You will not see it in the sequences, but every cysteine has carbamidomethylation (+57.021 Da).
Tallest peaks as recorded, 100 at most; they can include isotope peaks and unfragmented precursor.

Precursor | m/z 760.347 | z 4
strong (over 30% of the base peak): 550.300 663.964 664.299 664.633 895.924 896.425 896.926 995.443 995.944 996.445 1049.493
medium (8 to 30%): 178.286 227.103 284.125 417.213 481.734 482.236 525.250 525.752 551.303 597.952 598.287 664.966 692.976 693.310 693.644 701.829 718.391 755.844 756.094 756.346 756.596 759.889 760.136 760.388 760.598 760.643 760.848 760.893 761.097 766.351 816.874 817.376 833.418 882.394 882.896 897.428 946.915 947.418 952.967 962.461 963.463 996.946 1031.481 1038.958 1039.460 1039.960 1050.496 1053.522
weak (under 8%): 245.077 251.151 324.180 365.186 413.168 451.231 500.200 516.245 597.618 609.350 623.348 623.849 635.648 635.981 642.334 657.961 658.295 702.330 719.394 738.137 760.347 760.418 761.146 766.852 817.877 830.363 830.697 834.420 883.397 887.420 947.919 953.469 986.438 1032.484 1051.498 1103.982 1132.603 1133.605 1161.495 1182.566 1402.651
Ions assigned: {"365.186": "y3 +SMK", "1053.522": "y9", "1182.566": "y10 +E", "1402.651": "y12 +GY", "701.829": "y12²⁺", "766.351": "y13²⁺ +E", "816.874": "y14²⁺ +T", "882.394": "y15²⁺ +M", "946.915": "y16²⁺ +E", "995.443": "y17²⁺ +P", "663.964": "y17³⁺", "1038.958": "y18²⁺ +S", "692.976": "y18³⁺", "830.363": "y22³⁺", "251.151": "b2 +IH", "451.231": "b4 +AE", "550.300": "b5 +V", "324.180": "b6²⁺ +P", "718.391": "b7 +A", "833.418": "b8 +D", "417.213": "b8²⁺", "962.461": "b9 +E", "481.734": "b9²⁺", "1049.493": "b10 +S", "525.250": "b10²⁺", "986.438": "y17-H2O²⁺", "1031.481": "b10-H2O", "516.245": "b10-H2O²⁺", "755.844": "precursor-H2O⁴⁺", "756.094": "precursor-NH3⁴⁺", "760.347": "precursor⁴⁺", "227.103": "PE internal", "245.077": "DE internal", "284.125": "PAD internal", "413.168": "PADE internal", "500.200": "PADES internal", "482.236": "b9²⁺ iso1", "525.752": "b10²⁺ iso1", "551.303": "b5 iso1", "664.299": "y17³⁺ iso1", "664.633": "y17³⁺ iso2", "664.966": "y17³⁺ iso3", "693.310": "y18³⁺ iso1", "693.644": "y18³⁺ iso2", "702.330": "y12²⁺ iso1", "719.394": "b7 iso1", "756.346": "precursor-NH3⁴⁺ iso1", "756.596": "precursor-NH3⁴⁺ iso2", "760.598": "precursor⁴⁺ iso1", "760.848": "precursor⁴⁺ iso2", "761.097": "precursor⁴⁺ iso3", "766.852": "y13²⁺ iso1", "817.376": "y14²⁺ iso1", "817.877": "y14²⁺ iso2", "830.697": "y22³⁺ iso1", "834.420": "b8 iso1", "882.896": "y15²⁺ iso1", "883.397": "y15²⁺ iso2", "947.418": "y16²⁺ iso1", "947.919": "y16²⁺ iso2", "963.463": "b9 iso1", "995.944": "y17²⁺ iso1", "996.445": "y17²⁺ iso2", "996.946": "y17²⁺ iso3", "1032.484": "b10-H2O iso1", "1039.460": "y18²⁺ iso1", "1039.960": "y18²⁺ iso2", "1050.496": "b10 iso1", "1051.498": "b10 iso2"}
Leading candidate: IHAEVPADESPEMTEGYEGFYHLASMK
Confidence: high, 99%
Calculated mass: 3037.3474 Da
Share of listed intensity explained: 77%
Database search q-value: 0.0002
Protein's organism: Escherichia coli
Neutral mass: 3037.359 Da
Stretches of unproven order: I1-H2, A3-E4, G16-Y17, G19-A24, S25-K27

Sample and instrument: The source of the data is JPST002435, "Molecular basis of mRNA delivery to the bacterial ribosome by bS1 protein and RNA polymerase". The sample was obtained from Escherichia coli. The sample: fraction: peptide SEC fraction 6. Digested with trypsin. Precursors were fragmented using HCD; instrument: Orbitrap Fusion Lumos.